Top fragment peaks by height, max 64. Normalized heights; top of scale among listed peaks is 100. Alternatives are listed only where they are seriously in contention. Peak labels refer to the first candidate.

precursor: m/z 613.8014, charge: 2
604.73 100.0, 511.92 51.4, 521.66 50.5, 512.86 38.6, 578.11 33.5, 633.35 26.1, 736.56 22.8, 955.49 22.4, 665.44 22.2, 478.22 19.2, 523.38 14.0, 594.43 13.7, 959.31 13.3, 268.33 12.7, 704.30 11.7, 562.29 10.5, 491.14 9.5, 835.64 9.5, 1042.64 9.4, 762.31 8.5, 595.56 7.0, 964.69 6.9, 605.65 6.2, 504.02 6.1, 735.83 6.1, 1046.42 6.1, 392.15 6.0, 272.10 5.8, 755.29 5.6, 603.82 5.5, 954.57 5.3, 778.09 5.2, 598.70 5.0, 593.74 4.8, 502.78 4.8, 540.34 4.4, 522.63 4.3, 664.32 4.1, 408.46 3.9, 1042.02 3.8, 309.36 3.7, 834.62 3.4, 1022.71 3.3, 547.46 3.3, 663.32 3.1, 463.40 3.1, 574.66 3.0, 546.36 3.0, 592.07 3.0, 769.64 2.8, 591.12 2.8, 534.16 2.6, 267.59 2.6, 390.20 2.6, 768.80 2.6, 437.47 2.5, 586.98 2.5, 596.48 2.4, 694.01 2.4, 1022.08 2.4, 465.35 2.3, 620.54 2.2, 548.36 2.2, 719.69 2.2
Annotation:
309.36	y2 +QR(+6)
408.46	y3 +V
523.38	y4 +D
594.43	y5 +A
665.44	y6 +A
736.56	y7 +A
835.64	y8 +V
964.69	y9 +E
392.15	b3 +MME
491.14	b4 +V
562.29	b5 +A
633.35	b6 +A
704.30	b7 +A
1046.42	b10 +DVQ
463.40	a4
604.73	precursor-H2O++
595.56	y5 iso1
Peptide: MMEVAAADVQR(+6)
Match probability: 99%
Formula: C43[13C]6H85N15O17S2; Monoisotopic mass: 1225.5891 Da; Error: -0.7 ppm; Cleavages seen: 9 of 10; Source protein: Cytosolic non-specific dipeptidase (Cndp2, Q9D1A2)

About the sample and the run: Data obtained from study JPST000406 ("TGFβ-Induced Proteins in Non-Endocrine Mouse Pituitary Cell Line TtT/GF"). The sample material stems from Mus musculus. Recorded for this sample: strain: TtT/GF; material: cultured cells; silac mix: vehicle (light) and SB431542 TGFβ receptor I inhibitor (heavy); fraction: fraction 4. The enzyme used for digestion was trypsin. Data acquired on LTQ Orbitrap. Fragment masses are of low resolution, good to about 0.5 m/z.